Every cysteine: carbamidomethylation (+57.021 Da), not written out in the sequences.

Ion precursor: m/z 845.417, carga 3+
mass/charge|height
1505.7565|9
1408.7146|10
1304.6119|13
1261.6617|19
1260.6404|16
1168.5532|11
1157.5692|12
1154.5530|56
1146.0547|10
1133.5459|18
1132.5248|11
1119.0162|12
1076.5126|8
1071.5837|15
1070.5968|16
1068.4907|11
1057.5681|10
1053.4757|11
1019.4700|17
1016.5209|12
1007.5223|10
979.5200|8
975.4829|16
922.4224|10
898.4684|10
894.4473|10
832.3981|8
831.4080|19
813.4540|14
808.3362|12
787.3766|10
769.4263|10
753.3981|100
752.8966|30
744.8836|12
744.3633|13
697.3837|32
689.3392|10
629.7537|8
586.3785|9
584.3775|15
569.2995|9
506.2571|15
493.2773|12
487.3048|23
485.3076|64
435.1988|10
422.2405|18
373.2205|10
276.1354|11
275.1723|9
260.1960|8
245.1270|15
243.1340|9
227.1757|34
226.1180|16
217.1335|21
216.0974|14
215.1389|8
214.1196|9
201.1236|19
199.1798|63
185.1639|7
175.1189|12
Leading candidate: LLATVDLEHQ(deam)AEEDAEYLAFQK
Confidence in the match: 0.70
Runners-up: LLATVDLEHQAEEDAEYLAFQK via the M+1 peak (0.10)
A deamidated peptide is hard to tell from a heavier isotope of the unmodified one.
Explained peaks (best match):
275.17 → y2
422.24 → y3
493.28 → y4
769.43 → y6
898.47 → y7
1068.49 → y18 2+
1119.02 → y19 2+
227.18 → b2
199.18 → a2

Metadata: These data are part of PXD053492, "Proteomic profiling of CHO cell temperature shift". Sample species: Cricetulus griseus. The study asks how lowering culture temperature changes the proteome of a monoclonal antibody-producing CHO-K1 cell line. Shake-flask cultures were grown at 37 °C, and after 48 h some flasks were shifted to 31 °C while the others stayed at 37 °C. Cells were sampled for label-free LC-MS/MS proteomics. Recorded for this sample: strain: CHO-K1 (monoclonal antibody producing); material: cells; medium: SFM-II; treatment: temperature shift to 31 °C. Digestion enzyme: trypsin. Spectra from Orbitrap Eclipse, fragmentation method HCD.